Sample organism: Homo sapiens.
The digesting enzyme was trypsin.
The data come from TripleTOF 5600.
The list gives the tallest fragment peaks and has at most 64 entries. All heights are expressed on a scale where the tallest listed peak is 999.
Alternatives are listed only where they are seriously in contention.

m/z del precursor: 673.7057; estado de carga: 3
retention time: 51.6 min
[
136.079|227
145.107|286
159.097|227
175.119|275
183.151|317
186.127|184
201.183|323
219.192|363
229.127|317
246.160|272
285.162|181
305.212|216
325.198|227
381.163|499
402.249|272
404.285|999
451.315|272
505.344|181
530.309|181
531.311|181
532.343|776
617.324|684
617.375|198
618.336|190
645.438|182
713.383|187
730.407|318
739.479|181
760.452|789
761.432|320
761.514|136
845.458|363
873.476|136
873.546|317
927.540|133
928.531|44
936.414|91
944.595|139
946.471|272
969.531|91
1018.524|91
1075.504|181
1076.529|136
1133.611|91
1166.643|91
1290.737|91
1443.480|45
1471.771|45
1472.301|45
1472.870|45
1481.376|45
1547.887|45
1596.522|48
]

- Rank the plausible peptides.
  [+304.2054]-VQLDLAETDLSQGVAR
Match probability: 0.99

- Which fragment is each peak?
  175.12: y_1; 246.16: y_2; 402.25: y_4; 530.31: y_5; 730.41: y_7; 845.46: y_8; 404.29: b_1; 532.34: b_2; 645.44: b_3; 760.45: b_4; 873.55: b_5; 944.60: b_6; 229.13: y_2-NH3; 713.38: y_7-NH3; 927.54: b_6-NH3; 1471.77: b_11-H2O; 305.21: cleaved tag

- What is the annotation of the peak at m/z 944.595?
  The annotation at m/z 944.595 is b_6, which stands for the first 6 residues (VQLDLA), charge 1+.

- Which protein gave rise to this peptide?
  Extended synaptotagmin-1 (ESYT1, Q9BSJ8), residues 1076 to 1091.

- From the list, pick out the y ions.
  y1, y2, y4, y5, y7 and y8.